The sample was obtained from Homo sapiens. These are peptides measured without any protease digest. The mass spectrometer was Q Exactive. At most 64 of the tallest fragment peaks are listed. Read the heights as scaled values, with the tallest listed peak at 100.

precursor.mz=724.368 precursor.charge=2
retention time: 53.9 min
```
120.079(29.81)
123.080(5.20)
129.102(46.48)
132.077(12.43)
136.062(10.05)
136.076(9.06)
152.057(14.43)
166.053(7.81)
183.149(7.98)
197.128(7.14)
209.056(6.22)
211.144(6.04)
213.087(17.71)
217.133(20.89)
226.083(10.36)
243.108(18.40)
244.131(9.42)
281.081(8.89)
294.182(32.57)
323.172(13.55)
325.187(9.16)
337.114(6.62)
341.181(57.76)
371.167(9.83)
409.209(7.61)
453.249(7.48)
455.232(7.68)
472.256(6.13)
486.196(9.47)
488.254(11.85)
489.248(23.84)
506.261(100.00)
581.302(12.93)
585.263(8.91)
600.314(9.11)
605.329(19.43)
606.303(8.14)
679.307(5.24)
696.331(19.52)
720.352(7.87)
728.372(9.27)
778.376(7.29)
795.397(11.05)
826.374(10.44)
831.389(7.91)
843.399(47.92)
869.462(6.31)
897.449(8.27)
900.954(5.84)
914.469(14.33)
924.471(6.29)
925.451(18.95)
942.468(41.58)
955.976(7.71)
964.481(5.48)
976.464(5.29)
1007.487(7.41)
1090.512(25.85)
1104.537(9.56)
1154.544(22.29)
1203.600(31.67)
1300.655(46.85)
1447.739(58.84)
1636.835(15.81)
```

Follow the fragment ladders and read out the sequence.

From precursor m/z 724.368 and charge 2+, the neutral mass comes to 1446.721 Da.

Starting from water plus a proton (19.018), the y series reads from the C-terminus:
y2 294.182: +275.164 = a gap that may be F + K (this step gives no order)
y3 409.209: +115.027 = D
y4 506.261: +97.052 = P
y5 605.329: +99.068 = V
y6 720.352: +115.023 = D
y8 976.464: +256.112 = a gap consistent with Q + Q
y9 1090.512: +114.048 = N
y10 1203.600: +113.088 = L/I
y11 1300.655: +97.055 = P
Final y -> MH+: 147.07 = F

Beginning at a proton (1.007), read the b ions from the N-terminus:
b? 472.256: +471.249 = unidentified residues
b? 600.314: +128.058 = Q
b? 728.372: +128.058 = Q
b? 843.399: +115.027 = D
b? 942.468: +99.069 = V
b? 1154.544: +212.076 = a gap that may be D + P (this step gives no order)
Between the last b ion and the whole peptide (MH+ - H2O): 275.17 = a gap that may be F + K (this step gives no order)

From these steps alone: FPLNQQDVPD<275.164>. L = Leu or Ile.

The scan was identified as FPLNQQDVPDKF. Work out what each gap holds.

275.164 Da is KF, whose residues add up to 275.163.
Its calculated mass is 1446.714 Da, and the precursor gives 1446.721.

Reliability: confident, 99%
Marked peaks:
* 506.261 = y4
* 341.181 = internal PDK
* 843.399 = b7
* 1300.655 = y11
* 942.468 = b8
* 294.182 = y2
* 1203.600 = y10
* 120.079 = imm(F)
* 1090.512 = y9
* 1154.544 = b10
* 217.133 = a2
* 696.331 = internal PLNQQD
* 605.329 = y5
* 925.451 = b8-NH3
* 243.108 = internal NQ
* 213.087 = internal PD
* 914.469 = a8
* 581.302 = internal PLNQQ
* 488.254 = y4-H2O
* 826.374 = b7-NH3
* 371.167 = internal NQQ
* 486.196 = internal NQQD
* 244.131 = internal DK
* 728.372 = b6
* 325.187 = internal PLN
* 600.314 = b5
* 183.149 = internal PL-CO
* 831.389 = y7-NH3
* 720.352 = y6
* 455.232 = b4-NH3
* 409.209 = y3
* 453.249 = internal PLNQ
* 197.128 = internal VP
* 472.256 = b4
* 211.144 = internal PL
* 976.464 = y8